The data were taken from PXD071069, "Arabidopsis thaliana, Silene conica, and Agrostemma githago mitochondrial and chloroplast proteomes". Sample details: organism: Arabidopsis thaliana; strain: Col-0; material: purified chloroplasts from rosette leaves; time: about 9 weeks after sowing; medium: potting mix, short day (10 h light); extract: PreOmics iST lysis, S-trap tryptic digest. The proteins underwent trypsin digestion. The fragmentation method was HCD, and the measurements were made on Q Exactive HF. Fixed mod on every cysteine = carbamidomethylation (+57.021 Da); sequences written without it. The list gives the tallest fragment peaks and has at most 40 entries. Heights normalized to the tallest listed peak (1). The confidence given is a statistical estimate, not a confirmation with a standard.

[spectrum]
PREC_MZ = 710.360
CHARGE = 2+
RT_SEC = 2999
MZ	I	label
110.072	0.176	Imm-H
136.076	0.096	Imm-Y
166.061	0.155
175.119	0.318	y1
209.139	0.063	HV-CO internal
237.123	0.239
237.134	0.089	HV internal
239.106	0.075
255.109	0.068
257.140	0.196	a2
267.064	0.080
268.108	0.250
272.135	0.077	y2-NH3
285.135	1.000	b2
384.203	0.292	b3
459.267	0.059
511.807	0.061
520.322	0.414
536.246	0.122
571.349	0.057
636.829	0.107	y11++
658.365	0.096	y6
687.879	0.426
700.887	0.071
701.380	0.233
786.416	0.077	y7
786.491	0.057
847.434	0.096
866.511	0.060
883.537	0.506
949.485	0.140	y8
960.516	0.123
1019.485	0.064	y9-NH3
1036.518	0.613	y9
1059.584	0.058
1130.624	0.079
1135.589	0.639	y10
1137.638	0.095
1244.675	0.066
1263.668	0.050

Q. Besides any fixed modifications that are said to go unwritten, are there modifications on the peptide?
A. No reportable modification.

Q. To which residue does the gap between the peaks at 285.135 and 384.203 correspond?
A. The match is valine (V): gap 99.068, residue mass 99.068.

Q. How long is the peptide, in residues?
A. The peptide is 12 residues long.

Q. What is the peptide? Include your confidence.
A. FHVSYQGQALNR, probability 0.99
Probably mixed in: TYDRPTIIVANR [z=2] - 459.267 -> y4, 536.246 -> b4, 847.434 -> b7, 883.537 -> y8, 960.516 -> b8, 1059.584 -> b9, 1130.624 -> b10